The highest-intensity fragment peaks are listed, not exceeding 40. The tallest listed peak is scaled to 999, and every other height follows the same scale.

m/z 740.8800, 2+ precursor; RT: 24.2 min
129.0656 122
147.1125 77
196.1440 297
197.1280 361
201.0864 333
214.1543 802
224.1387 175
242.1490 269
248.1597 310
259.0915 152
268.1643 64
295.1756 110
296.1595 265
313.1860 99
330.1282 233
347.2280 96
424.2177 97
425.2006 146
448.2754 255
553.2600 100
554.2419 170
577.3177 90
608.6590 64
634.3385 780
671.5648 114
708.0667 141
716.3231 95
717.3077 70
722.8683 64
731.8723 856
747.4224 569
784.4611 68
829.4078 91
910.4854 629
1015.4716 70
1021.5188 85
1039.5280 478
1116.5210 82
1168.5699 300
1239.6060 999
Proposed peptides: {"QIAEEYLGETVTK": "confident, 99%"}
Modified residues: none
Molecular formula: C65H105N15O24
Error: -0.2 ppm
Share of listed intensity explained: 87%
Cleavages seen: 11 of 12
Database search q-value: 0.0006
Precursor neutral mass: 1479.745 Da
Annotation:
147.1125 y1
248.1597 y2
347.2280 y3
448.2754 y4
577.3177 y5
634.3385 y6
747.4224 y7
910.4854 y8
1039.5280 y9
1168.5699 y10
1239.6060 y11
242.1490 b2
313.1860 b3
1021.5188 y9-H2O
224.1387 b2-H2O
295.1756 b3-H2O
296.1595 b3-NH3
424.2177 b4-H2O
425.2006 b4-NH3
553.2600 b5-H2O
554.2419 b5-NH3
716.3231 b6-H2O
717.3077 b6-NH3
829.4078 b7-H2O
1015.4716 b9-H2O
1116.5210 b10-H2O
214.1543 a2
731.8723 parent-H2O^2
201.0864 internal AE
259.0915 internal EE
330.1282 internal AEE

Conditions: organism=Spironucleus salmonicida. Experimental condition: extract: native anti-HA co-immunoprecipitation eluate. Enzymatic digestion was performed using trypsin. Run on Orbitrap Fusion Lumos.